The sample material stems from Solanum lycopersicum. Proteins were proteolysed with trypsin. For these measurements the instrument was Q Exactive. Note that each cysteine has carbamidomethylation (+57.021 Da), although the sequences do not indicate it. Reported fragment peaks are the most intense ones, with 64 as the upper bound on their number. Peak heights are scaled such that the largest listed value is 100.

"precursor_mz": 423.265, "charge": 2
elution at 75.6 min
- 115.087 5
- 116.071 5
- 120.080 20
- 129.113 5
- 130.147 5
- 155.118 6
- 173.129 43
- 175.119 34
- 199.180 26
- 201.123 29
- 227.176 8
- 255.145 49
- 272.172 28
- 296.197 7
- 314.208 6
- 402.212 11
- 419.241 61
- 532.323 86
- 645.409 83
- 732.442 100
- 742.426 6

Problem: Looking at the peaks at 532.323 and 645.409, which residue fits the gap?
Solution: Here the gap is 113.086, a match for leucine or isoleucine (L/I) with its residue mass of 113.084.

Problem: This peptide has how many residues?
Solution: Its length is 7 residues.

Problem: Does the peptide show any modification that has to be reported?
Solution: No.

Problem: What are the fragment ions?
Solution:
ion	m/z
y1+	175.119
y2+	272.172
y3+	419.241
y4+	532.323
y5+	645.409
y6+	732.442
b2+	201.123
b3+	314.208
y2-NH3+	255.145
y3-NH3+	402.212
b3-H2O+	296.197
a2+	173.129
int LI-CO	199.180
int LI	227.176
imm F	120.080
imm R	129.113

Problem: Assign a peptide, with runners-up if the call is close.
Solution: LSLIFPR
Estimated probability: 99%

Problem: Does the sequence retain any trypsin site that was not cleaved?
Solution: Count: 0.

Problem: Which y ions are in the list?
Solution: y1, y2, y3, y4, y5 and y6.